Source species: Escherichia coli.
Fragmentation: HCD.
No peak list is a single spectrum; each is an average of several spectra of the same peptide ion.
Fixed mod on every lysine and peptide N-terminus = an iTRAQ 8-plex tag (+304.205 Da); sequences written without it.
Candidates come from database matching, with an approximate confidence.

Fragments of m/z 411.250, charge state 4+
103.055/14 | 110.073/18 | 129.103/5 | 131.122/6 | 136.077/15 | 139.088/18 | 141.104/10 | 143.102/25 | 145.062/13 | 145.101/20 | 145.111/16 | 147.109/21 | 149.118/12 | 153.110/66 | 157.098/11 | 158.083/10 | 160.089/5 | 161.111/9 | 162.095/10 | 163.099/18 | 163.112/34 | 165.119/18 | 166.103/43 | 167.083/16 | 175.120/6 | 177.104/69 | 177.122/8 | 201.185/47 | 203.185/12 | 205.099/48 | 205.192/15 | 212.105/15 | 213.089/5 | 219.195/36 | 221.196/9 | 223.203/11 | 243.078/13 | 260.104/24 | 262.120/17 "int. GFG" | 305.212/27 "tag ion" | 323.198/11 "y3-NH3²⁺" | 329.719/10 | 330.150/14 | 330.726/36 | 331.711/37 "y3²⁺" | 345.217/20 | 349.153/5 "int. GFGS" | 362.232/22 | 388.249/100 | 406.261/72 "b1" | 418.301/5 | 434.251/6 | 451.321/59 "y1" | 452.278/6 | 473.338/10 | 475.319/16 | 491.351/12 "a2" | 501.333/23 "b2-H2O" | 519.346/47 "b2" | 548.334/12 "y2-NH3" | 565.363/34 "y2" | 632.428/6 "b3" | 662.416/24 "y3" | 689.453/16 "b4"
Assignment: TIIGFGSPNK
Posterior probability: 99%
Residues whose order the peaks leave open: F5-S7